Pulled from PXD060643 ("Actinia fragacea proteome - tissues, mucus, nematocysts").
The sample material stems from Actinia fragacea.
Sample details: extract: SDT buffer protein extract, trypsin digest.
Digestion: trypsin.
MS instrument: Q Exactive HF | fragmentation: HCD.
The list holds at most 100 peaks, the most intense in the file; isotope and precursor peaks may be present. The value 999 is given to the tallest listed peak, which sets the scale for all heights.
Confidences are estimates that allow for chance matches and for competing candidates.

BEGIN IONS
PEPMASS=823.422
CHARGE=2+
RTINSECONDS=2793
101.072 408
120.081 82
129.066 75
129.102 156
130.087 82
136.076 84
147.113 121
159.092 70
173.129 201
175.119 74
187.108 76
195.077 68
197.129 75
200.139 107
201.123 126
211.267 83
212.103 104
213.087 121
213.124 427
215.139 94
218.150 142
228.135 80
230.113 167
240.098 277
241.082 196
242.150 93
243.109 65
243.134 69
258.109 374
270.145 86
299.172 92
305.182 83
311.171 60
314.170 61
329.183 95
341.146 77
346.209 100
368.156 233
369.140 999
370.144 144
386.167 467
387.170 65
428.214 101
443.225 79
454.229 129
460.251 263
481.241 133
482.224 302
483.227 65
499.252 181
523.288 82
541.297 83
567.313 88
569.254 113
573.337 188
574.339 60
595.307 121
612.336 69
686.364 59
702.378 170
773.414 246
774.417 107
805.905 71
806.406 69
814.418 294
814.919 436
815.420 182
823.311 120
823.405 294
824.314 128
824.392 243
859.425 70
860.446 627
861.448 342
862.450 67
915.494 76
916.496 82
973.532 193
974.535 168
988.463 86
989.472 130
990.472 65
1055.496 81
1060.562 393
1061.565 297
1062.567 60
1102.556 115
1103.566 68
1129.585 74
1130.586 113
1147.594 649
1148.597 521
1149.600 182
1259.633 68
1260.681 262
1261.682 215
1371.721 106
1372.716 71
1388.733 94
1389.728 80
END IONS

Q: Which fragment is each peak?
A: 101.072: a1, 129.102: y1-H2O, 130.087: y1-NH3, 147.113: y1, 200.139: y2-H2O, 201.123: y2-NH3, 215.139: int. EL-CO, 218.150: y2, 228.135: int. LN, 230.113: a2, 240.098: b2-H2O, 241.082: b2-NH3, 242.150: int. QL, 243.109: int. NQ, 243.134: int. EL, 258.109: b2, 314.170: int. AEL, 329.183: y3-NH3, 346.209: y3, 368.156: b3-H2O, 369.140: b3-NH3, 370.144: b3-NH3 isotope, 386.167: b3, 387.170: b3 isotope, 428.214: int. AELN, 443.225: y4-NH3, 460.251: y4, 481.241: b4-H2O, 482.224: b4-NH3, 483.227: b4-NH3 isotope, 499.252: b4, 569.254: b5-NH3, 573.337: y5, 574.339: y5 isotope, 686.364: y13-NH3^2, 702.378: y6, 773.414: y7, 774.417: y7 isotope, 814.418: parent-H2O^2, 814.919: parent-H2O^2 isotope, 815.420: parent-H2O^2 2nd isotope, 860.446: y8, 861.448: y8 isotope, 862.450: y8 2nd isotope, 973.532: y9, 974.535: y9 isotope, 1055.496: b10-H2O, 1060.562: y10, 1061.565: y10 isotope, 1062.567: y10 2nd isotope, 1129.585: y11-H2O, 1147.594: y11, 1148.597: y11 isotope, 1149.600: y11 2nd isotope, 1260.681: y12, 1261.682: y12 isotope, 1371.721: y13-NH3, 1372.716: y13-NH3 isotope, 1388.733: y13, 1389.728: y13 isotope

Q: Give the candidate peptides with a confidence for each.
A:
  QEQLSSLSAELNQAK [99%]

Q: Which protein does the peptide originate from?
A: Radixin-like (LOC116303169, A0A6P8INA7, Actinia tenebrosa), residues 503 to 517 (other genes whose proteins hold it: 1).